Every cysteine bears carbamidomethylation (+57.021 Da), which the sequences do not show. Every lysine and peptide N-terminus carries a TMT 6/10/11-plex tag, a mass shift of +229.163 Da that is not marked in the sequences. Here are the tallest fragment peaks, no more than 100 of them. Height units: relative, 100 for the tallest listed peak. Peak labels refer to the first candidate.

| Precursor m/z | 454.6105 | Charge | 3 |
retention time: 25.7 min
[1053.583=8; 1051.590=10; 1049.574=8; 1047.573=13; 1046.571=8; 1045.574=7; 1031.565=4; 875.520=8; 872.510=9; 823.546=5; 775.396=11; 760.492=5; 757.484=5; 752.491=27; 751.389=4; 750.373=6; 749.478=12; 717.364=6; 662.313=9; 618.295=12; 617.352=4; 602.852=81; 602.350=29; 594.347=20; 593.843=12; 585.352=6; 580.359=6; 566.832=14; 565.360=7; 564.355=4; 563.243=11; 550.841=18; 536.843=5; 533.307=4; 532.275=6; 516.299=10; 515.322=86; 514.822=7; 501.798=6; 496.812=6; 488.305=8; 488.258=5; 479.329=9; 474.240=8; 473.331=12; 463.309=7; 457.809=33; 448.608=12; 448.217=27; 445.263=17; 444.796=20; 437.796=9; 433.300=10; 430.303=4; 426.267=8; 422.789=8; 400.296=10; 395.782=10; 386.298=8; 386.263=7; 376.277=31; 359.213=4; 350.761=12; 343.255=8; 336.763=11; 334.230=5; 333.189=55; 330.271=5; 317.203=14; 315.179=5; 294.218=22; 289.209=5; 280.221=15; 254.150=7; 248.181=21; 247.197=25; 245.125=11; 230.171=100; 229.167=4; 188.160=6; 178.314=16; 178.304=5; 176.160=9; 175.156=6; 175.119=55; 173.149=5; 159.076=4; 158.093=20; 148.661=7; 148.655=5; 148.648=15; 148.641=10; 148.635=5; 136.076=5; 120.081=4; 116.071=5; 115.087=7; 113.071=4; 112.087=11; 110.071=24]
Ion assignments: 175.119 (y1+), 333.189 (y3+), 448.217 (y4+), 563.243 (y5+), 662.313 (y6+), 775.396 (y7+), 294.218 (b1++), 350.761 (b2++), 400.296 (b3++), 457.809 (b4++), 515.322 (b5++), 550.841 (b6++), 158.093 (y1-NH3+), 245.125 (y2-NH3+), 315.179 (y3-H2O+), 585.352 (b7-H2O++), 448.608 (parent-H2O+++), 112.087 (imm(R-NH3)), 230.171 (cleaved tag)
Proposed peptide: KLVDDASR
Certainty: 99%
Modified residues: only the fixed ones
Monoisotopic mass: 1360.8080 Da
Error: +1.2 ppm
Residues the ladder does not order: none

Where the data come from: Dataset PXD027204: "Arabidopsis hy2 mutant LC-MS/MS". The biological source of the sample is Arabidopsis thaliana. Conditions of this sample: strain: Col-4; material: seedlings; genotype: wild type; medium: half-strength Murashige and Skoog, 1% sucrose, agar; fraction: 5. The digest was prepared with trypsin. Run on Orbitrap Fusion Lumos, fragmented with HCD.